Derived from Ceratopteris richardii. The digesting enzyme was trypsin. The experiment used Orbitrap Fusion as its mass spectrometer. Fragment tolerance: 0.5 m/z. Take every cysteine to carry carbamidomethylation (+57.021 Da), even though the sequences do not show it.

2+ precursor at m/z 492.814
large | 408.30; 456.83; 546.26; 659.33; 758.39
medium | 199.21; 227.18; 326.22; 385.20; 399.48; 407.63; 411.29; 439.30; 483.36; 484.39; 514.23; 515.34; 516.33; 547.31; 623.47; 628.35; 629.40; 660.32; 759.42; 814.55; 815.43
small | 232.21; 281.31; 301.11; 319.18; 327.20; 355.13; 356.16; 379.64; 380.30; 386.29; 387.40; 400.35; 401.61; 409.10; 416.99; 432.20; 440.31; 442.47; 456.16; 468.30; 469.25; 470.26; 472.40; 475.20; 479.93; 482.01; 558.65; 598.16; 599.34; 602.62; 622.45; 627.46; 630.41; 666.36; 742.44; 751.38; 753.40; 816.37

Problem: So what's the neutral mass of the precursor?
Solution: From (m/z − 1.00728) × 2 we get 983.613 Da.

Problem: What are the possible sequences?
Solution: LLVLGGLSGR [0.99]

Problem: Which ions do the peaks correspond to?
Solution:
- y6+, 546.26
- y8+, 758.39
- y7+, 659.33
- b3+, 326.22
- b4+, 439.30
- y8+ isotope, 759.42
- b2+, 227.18
- y6+ isotope, 547.31
- y7+ isotope, 660.32
- a2+, 199.21
- a4+, 411.29
- y3+, 319.18
- a5+, 468.30
- b7+, 666.36
- b8+, 753.40
- b4+ isotope, 440.31
- y4+, 432.20
- y3-H2O+, 301.11
- y2+, 232.21

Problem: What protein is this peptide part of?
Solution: thiamine diphosphokinase (KP509_22G071100, A0A8T2S678), residues 263 to 272.

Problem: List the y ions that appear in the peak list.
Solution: y2, y3, y4, y6, y7 and y8.

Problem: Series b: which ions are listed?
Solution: b2, b3, b4, b7 and b8.

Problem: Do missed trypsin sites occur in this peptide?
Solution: None present.